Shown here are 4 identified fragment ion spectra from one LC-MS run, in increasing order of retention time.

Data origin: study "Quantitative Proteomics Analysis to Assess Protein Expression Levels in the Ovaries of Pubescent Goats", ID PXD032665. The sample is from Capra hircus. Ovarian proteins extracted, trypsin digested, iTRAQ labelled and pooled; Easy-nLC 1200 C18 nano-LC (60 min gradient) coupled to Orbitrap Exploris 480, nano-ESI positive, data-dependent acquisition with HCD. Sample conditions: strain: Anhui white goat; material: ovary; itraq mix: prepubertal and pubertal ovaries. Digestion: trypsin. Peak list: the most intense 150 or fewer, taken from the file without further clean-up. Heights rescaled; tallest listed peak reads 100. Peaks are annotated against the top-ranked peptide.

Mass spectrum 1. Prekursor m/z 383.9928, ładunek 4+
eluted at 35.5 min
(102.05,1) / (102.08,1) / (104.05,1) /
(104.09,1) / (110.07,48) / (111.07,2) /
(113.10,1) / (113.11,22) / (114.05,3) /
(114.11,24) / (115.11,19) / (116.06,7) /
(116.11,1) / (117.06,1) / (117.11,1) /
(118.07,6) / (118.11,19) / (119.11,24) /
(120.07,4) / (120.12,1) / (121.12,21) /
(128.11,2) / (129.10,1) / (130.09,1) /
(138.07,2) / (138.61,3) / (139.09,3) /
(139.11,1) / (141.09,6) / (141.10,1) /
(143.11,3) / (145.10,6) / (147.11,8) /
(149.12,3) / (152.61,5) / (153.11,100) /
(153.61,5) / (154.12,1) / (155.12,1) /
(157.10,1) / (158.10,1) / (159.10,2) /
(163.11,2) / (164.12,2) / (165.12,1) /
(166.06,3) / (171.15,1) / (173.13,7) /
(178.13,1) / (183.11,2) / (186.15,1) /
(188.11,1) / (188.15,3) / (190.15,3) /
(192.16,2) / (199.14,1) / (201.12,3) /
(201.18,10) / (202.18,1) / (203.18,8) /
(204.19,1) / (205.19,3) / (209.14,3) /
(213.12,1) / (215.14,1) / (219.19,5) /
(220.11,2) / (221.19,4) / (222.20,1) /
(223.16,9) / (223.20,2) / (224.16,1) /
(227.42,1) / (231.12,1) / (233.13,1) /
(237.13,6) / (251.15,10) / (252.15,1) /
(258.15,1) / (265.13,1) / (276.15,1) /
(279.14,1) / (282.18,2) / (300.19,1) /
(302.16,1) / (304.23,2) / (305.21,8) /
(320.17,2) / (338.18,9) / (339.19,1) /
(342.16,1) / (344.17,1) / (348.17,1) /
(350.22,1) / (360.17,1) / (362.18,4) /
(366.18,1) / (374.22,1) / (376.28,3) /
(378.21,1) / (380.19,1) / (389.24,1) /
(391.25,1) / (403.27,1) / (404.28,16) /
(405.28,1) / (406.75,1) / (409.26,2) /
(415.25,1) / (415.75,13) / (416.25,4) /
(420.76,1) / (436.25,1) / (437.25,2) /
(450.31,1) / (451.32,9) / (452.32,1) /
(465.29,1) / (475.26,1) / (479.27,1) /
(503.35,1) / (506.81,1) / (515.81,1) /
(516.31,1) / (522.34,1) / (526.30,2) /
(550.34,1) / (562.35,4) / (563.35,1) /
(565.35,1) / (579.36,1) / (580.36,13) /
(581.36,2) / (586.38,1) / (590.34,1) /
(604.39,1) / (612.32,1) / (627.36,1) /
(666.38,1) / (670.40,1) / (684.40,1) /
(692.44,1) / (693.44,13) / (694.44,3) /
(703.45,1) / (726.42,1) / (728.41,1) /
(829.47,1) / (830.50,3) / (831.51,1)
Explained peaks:
y1 +K(+304.21): 451.32
y2 +E: 580.36
y3 +L: 693.44
y4 +H: 830.50
y4++: 415.75
y5++ +V: 465.29
y6++ +T: 515.81
y7++ +V: 565.35
b1 +(+304.21)-V: 404.28
b2 +V: 503.35
b3 +T: 604.39
b5++ +VH: 420.76
y2-H2O: 562.35
y4-H2O++: 406.75
y6-H2O++: 506.81
b3-H2O: 586.38
a1: 376.28
internal-VTV-H2O: 282.18
internal-VTV: 300.19
internal-TVH-H2O: 320.17
internal-TVH: 338.18
internal-HLE-H2O: 362.18
internal-HLE: 380.19
internal-VTVH: 437.25
E immonium: 102.05
H immonium: 110.07
cleaved tag: 305.21
reporter: 113.11
reporter: 114.11
reporter: 115.11
reporter: 116.11
reporter: 117.11
reporter: 118.11
reporter: 119.11
reporter: 120.12
reporter: 121.12
H immonium 13C: 111.07
internal-TVH 13C: 339.19
b1 13C: 405.28
y4++ 13C: 416.25
y1 13C: 452.32
y6++ 13C: 516.31
y2-H2O 13C: 563.35
y2 13C: 581.36
y3 13C: 694.44
Sequences that fit:
1) (+304.21)-VVTVHLEK(+304.21) 99%
Monoisotopic mass: 1531.9547 Da; Neutral mass: 1531.942 Da

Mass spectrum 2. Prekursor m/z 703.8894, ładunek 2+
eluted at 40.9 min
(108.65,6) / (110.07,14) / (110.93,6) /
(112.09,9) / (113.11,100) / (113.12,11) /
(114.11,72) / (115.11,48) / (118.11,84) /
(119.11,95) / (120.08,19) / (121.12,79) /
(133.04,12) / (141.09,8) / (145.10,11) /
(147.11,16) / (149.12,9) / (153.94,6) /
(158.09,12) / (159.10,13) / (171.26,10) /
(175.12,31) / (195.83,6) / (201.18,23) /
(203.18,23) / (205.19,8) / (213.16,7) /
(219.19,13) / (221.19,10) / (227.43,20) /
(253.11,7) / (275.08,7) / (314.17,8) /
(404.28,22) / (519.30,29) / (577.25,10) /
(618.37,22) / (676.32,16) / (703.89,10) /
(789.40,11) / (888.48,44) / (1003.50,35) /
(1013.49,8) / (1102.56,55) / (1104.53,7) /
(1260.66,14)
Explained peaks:
y1 +R: 175.12
y5: 577.25
y6 +V: 676.32
y7 +L: 789.40
y8 +V: 888.48
y9 +D: 1003.50
b1 +(+304.21)-V: 404.28
b2 +D: 519.30
b3 +V: 618.37
y1-NH3: 158.09
parent++: 703.89
internal-VL: 213.16
internal-C(+57.02)N: 275.08
R-NH3 immonium: 112.09
C(cam) immonium: 133.04
reporter: 113.11
reporter: 113.12
reporter: 114.11
reporter: 115.11
reporter: 118.11
reporter: 119.11
reporter: 121.12
Sequences that fit:
1) (+304.21)-VDVLVC(+57.02)NAGR 99%
Monoisotopic mass: 1405.7654 Da; Neutral mass: 1405.764 Da

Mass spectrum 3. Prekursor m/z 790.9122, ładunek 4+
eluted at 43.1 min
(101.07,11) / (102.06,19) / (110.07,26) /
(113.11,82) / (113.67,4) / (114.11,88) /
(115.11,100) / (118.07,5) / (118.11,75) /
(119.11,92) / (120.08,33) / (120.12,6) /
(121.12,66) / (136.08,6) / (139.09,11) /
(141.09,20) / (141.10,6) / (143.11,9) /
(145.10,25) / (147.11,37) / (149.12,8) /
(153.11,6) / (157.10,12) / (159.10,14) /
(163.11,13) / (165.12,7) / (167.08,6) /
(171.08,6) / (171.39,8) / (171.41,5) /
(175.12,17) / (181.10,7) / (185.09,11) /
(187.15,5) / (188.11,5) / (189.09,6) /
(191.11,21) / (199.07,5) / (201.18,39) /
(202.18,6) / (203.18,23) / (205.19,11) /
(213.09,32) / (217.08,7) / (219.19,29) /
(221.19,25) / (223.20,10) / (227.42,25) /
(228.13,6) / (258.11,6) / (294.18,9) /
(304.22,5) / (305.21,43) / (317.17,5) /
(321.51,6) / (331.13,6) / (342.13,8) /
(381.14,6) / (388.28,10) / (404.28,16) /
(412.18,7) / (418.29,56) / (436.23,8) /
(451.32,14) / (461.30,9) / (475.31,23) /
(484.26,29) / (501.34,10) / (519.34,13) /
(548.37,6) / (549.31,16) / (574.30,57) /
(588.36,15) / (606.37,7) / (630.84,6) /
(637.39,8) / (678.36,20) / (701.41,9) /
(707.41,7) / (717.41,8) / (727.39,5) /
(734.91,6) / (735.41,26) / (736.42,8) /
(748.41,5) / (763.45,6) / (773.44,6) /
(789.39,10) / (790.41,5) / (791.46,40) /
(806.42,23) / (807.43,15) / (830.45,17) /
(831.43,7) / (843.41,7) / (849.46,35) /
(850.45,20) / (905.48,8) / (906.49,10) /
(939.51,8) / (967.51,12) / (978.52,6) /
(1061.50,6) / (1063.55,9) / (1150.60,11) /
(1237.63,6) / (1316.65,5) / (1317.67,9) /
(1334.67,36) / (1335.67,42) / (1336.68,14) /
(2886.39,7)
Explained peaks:
y1 +R: 175.12
y3 +NF: 436.23
y4 +L: 549.31
y5 +E: 678.36
y6 +Q: 806.42
y7 +V: 905.48
y9 +GT: 1063.55
y10 +S: 1150.60
y11 +S: 1237.63
y12 +P: 1334.67
b1 +(+304.21)-I: 418.29
b2 +T: 519.34
b3 +S: 606.37
b4 +E: 735.41
b5 +N: 849.46
y12-H2O: 1316.65
y12-NH3: 1317.67
b2-H2O: 501.34
b3-H2O: 588.36
b4-H2O: 717.41
internal-SEN: 331.13
internal-PDE: 342.13
internal-PDEGFK(+304.21): 978.52
Q immonium: 101.07
E immonium: 102.06
reporter: 113.11
reporter: 114.11
reporter: 115.11
reporter: 118.11
reporter: 119.11
reporter: 120.12
reporter: 121.12
b4 13C: 736.42
y6 13C: 807.43
y12 13C: 1335.67
y12 13C2: 1336.68
Sequences that fit:
1) (+304.21)-ITSENPDEGFK(+304.21)PSSGTVQELNFR 99%
Monoisotopic mass: 3159.6298 Da; Neutral mass: 3159.620 Da

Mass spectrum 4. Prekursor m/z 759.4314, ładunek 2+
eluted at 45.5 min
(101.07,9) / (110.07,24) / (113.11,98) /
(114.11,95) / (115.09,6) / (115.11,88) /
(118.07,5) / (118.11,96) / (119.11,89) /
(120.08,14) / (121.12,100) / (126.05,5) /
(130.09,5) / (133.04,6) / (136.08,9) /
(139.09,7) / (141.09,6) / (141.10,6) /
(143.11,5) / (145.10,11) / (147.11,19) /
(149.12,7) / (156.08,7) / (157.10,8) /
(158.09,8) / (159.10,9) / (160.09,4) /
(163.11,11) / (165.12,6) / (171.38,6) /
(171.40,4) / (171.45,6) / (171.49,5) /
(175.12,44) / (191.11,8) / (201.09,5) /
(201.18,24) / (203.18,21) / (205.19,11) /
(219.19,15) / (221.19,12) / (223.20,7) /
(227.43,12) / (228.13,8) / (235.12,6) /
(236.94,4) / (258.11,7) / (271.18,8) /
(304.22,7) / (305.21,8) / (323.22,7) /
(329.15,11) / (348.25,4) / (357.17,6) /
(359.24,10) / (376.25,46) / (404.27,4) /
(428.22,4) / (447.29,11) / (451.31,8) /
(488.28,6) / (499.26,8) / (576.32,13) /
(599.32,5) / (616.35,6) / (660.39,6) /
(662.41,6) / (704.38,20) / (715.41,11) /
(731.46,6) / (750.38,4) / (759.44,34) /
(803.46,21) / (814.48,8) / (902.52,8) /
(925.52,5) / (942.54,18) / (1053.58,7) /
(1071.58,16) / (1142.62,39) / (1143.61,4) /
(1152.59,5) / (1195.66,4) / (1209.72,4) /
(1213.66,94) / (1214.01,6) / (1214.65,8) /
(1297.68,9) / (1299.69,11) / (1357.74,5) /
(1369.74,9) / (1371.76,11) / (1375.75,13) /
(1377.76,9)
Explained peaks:
y1 +R: 175.12
y3 +AL: 359.24
y4 +E: 488.28
y5 +Q: 616.35
y6 +V: 715.41
y7 +V: 814.48
y8 +Q: 942.54
y9 +E: 1071.58
y10 +A: 1142.62
b1 +(+304.21)-A: 376.25
b2 +A: 447.29
b3 +E: 576.32
b4 +Q: 704.38
b5 +V: 803.46
b6 +V: 902.52
y1-NH3: 158.09
y2-NH3: 271.18
y5-NH3: 599.32
y8-NH3: 925.52
y9-H2O: 1053.58
b9-NH3: 1213.66
a1: 348.25
internal-AE: 201.09
internal-QV: 228.13
internal-EQ: 258.11
internal-AEQ: 329.15
Q immonium: 101.07
reporter: 113.11
reporter: 114.11
reporter: 115.11
reporter: 118.11
reporter: 119.11
reporter: 121.12
b9-NH3 13C: 1214.65
Sequences that fit:
1) (+304.21)-AAEQVVQEALR 99%
Monoisotopic mass: 1516.8516 Da; Neutral mass: 1516.848 Da